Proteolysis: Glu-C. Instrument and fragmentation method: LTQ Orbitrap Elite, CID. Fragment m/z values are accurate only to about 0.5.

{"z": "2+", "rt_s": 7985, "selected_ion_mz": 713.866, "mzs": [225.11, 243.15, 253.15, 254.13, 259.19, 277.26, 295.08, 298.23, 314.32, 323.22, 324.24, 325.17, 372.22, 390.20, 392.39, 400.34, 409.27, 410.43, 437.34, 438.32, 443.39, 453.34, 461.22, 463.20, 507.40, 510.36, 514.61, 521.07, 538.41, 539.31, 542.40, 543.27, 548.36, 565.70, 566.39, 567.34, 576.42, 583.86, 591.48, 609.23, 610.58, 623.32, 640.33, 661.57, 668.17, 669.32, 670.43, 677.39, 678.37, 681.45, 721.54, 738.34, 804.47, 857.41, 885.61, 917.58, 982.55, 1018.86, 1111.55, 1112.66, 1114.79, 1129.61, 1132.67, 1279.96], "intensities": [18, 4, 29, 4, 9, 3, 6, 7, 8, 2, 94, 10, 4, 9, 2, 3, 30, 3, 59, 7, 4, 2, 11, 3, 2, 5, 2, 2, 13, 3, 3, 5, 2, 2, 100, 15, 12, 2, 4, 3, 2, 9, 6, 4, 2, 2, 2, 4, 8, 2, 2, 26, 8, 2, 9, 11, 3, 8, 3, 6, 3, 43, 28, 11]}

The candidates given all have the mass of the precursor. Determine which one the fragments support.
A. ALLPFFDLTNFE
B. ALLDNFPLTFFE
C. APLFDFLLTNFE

A, sequence ALLPFFDLTNFE. b and y ions matched in the spectrum: 14 for A, 6 for B and 9 for C.

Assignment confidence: very high
Peaks accounted for: y2 (295.08) | y3 (409.27) | y4 (510.36) | y5 (623.32) | y6 (738.34) | y7 (885.61) | y9 (1129.61) | b3 (298.23) | b5 (542.40) | b7 (804.47) | b8 (917.58) | b10 (1132.67) | y2-H2O (277.26) | y9-H2O (1111.55) | b10-H2O (1114.79) | a6 (661.57) | y3 13C (410.43)